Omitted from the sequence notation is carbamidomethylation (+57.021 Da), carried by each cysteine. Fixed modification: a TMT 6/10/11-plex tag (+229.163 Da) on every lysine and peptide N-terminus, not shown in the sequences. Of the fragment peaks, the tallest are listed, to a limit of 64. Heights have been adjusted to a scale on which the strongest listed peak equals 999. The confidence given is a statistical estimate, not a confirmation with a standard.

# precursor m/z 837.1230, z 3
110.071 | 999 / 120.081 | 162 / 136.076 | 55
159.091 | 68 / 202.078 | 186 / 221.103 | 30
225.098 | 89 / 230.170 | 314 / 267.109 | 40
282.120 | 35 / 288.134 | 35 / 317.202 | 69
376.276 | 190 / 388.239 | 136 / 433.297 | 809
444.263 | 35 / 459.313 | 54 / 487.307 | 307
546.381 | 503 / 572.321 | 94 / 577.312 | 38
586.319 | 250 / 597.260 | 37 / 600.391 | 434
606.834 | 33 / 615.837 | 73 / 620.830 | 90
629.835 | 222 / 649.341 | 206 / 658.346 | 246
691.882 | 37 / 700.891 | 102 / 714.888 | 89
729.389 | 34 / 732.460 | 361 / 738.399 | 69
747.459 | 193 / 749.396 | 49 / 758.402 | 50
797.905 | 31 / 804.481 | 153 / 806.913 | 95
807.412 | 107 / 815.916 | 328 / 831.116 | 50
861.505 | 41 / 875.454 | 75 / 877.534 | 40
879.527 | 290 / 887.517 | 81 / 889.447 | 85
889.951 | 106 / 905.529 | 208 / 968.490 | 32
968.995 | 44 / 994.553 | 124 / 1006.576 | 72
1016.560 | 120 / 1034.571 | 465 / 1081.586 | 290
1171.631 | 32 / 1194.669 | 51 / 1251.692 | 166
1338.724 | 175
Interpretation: SAVLFGTEHSGLSDFWIGK [near certain]
Elemental formula: C111[13C]8H179N25[15N]2O32; Theoretical neutral mass: 2508.3419 Da; Bonds covered: 18 of 18; From protein: RNA methyltransferase (EU348_12450, A0A411DNK7); Location: 203-221; Precursor neutral mass: 2508.347 Da
Annotated peaks: 110.07 -> imm H; 120.08 -> imm F; 159.09 -> imm W; 225.10 -> internal HS; 230.17 -> tag ion; 267.11 -> internal EH; 282.12 -> internal HSG; 317.20 -> b(1); 376.28 -> y(1); 388.24 -> b(2); 433.30 -> y(2); 459.31 -> a(3); 487.31 -> b(3); 546.38 -> y(3); 577.31 -> b(9)-H2O++; 586.32 -> b(9)++; 600.39 -> b(4); 620.83 -> b(10)-H2O++; 629.84 -> b(10)++; 649.34 -> b(11)-H2O++; 658.35 -> b(11)++; 714.89 -> b(12)++; 729.39 -> y(11)-H2O++; 732.46 -> y(4); 738.40 -> y(11)++; 747.46 -> b(5); 749.40 -> b(13)-H2O++; 758.40 -> b(13)++; 804.48 -> b(6); 806.91 -> b(14)-H2O++; 807.41 -> b(14)-H2O++ M+1; 815.92 -> b(14)++; 831.12 -> prec-H2O+++; 877.53 -> a(7); 879.53 -> y(5); 887.52 -> b(7)-H2O; 889.45 -> b(15)++; 889.95 -> b(15)++ M+1; 905.53 -> b(7); 994.55 -> y(6); 1006.58 -> a(8); 1016.56 -> b(8)-H2O; 1034.57 -> b(8); 1081.59 -> y(7); 1171.63 -> b(9); 1194.67 -> y(8); 1251.69 -> y(9); 1338.72 -> y(10)

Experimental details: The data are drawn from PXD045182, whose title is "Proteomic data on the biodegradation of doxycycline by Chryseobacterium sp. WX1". Sample: Chryseobacterium sp. P567. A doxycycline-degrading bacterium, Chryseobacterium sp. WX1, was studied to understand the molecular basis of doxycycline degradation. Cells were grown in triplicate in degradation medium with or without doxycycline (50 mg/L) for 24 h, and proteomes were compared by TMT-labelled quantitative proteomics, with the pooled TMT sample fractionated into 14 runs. Sample details: strain: WX1; material: cells; time: 24 h; medium: doxycycline degradation medium. Digestion: trypsin. Run on Orbitrap Exploris 480, fragmented with HCD.